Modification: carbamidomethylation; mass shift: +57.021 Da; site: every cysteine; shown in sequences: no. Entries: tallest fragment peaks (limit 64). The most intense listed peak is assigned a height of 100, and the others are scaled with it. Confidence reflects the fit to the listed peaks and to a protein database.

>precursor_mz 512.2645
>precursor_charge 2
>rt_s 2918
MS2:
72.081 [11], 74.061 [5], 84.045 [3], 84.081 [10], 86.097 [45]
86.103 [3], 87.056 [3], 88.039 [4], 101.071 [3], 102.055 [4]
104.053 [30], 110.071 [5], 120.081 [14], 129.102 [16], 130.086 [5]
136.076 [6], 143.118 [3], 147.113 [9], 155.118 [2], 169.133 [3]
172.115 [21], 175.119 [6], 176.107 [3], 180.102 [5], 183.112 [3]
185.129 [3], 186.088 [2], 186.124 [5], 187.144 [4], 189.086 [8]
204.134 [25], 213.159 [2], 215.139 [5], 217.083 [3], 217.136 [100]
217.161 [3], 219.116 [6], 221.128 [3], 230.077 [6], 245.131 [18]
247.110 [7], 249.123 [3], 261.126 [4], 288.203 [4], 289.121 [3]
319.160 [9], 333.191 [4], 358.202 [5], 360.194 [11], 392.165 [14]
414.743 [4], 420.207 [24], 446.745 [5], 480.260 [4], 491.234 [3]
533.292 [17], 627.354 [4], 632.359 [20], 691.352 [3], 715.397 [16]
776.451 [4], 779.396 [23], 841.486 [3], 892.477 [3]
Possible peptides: {"MIM(ox)VITDGK": "99%"}
Modified residues: oxidation on M3; Mass error: +0.4 ppm; Matched intensity: 78%; Cleavages seen: 8 of 8; Order not fixed by the main ion series: none
Peaks accounted for: 147.113 = y1; 204.134 = y2; 319.160 = y3; 420.207 = y4; 533.292 = y5; 632.359 = y6; 779.396 = y7; 892.477 = y8; 446.745 = y8++; 245.131 = b2; 392.165 = b3; 491.234 = b4; 129.102 = y1-H2O; 130.086 = y1-NH3; 186.124 = y2-H2O; 715.397 = y7-CH4SO; 414.743 = y8-CH4SO++; 217.136 = a2; 480.260 = p-CH4SO++; 187.144 = internal IT-CO; 189.086 = internal TD-CO; 213.159 = internal VI; 215.139 = internal IT; 217.083 = internal TD; 219.116 = internal M(ox)V-CO; 247.110 = internal M(ox)V; 261.126 = internal IM(ox); 360.194 = internal IM(ox)V; 72.081 = imm V; 74.061 = imm T; 84.081 = imm K-NH3; 86.097 = imm L/I; 88.039 = imm D; 104.053 = imm M

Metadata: The protease here was trypsin. MS/MS on Q Exactive HF-X, fragmentation by HCD.